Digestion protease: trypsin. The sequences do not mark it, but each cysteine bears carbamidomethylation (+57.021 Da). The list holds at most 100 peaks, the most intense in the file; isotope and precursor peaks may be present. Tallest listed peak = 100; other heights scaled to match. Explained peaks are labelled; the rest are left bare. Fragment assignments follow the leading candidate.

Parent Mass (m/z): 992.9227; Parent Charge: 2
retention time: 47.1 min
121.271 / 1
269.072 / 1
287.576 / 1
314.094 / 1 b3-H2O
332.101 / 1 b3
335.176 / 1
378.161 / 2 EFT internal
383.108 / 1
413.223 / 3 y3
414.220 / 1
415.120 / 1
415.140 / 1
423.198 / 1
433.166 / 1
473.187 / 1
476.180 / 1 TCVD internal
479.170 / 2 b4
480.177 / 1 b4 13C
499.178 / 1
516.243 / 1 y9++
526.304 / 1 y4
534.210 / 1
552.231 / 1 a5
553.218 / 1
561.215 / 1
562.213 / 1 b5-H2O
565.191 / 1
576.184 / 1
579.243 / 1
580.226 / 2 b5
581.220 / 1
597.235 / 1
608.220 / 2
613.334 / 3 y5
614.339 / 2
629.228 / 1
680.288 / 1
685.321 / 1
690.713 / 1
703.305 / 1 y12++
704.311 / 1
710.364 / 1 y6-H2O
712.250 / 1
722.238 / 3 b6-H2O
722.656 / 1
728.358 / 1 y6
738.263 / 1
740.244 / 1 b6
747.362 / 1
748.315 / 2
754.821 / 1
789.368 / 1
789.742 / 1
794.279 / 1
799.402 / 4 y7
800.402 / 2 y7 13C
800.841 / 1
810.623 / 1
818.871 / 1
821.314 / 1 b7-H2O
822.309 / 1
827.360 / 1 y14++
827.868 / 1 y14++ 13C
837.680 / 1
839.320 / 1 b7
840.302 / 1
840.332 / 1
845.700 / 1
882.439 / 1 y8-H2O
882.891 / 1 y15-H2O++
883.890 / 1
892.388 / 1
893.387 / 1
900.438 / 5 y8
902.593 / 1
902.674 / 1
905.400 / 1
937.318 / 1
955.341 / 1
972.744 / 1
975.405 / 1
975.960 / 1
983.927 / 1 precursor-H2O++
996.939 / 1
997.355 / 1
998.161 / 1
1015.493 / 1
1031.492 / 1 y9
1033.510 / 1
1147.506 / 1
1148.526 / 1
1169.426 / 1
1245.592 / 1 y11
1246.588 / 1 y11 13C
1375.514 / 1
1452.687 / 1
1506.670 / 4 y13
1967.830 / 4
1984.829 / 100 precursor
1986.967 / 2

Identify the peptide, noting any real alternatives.
DSEFTCVDMTADSITHR (prob. 99%)